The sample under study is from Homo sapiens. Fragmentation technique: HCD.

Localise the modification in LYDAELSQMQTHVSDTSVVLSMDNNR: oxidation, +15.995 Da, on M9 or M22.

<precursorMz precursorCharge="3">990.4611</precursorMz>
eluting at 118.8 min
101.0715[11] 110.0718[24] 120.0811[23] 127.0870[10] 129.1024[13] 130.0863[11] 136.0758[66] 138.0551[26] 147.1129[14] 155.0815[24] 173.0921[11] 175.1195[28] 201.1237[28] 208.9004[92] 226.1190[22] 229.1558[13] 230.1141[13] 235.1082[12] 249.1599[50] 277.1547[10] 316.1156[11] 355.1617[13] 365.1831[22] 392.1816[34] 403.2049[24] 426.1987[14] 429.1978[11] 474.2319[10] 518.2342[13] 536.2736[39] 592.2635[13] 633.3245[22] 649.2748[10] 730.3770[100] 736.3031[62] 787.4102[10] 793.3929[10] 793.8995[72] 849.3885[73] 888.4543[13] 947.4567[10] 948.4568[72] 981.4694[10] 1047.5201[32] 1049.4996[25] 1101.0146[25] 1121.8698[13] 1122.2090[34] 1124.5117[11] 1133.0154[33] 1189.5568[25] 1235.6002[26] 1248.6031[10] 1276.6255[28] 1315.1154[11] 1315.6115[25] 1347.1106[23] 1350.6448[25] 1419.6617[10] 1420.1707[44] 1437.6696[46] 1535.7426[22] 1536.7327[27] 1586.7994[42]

M9, not M22, is consistent with y6 at 736.3031, y7 at 849.3885 and y8 at 948.4568. Answer: M9 (LYDAELSQM[+15.9949]QTHVSDTSVVLSMDNNR).

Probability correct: 0.99
Peak annotations: 175.1195 [y1], 403.2049 [y3], 518.2342 [y4], 649.2748 [y5], 736.3031 [y6], 849.3885 [y7], 948.4568 [y8], 1047.5201 [y9], 1235.6002 [y11], 1437.6696 [y13], 1536.7327 [y14], 1133.0154 [y20++], 1189.5568 [y21++], 1347.1106 [y24++], 277.1547 [b2], 392.1816 [b3], 592.2635 [b5], 1419.6617 [y13-H2O], 1101.0146 [y20-CH4SO++], 1124.5117 [y20-NH3++], 1315.1154 [y24-CH4SO++], 249.1599 [a2], 201.1237 [int. LS], 230.1141 [int. QT], 316.1156 [int. DAE], 429.1978 [int. DAEL], 101.0715 [Imm-Q], 110.0718 [Imm-H], 136.0758 [Imm-Y], 1315.6115 [y24-CH4SO++ M+1]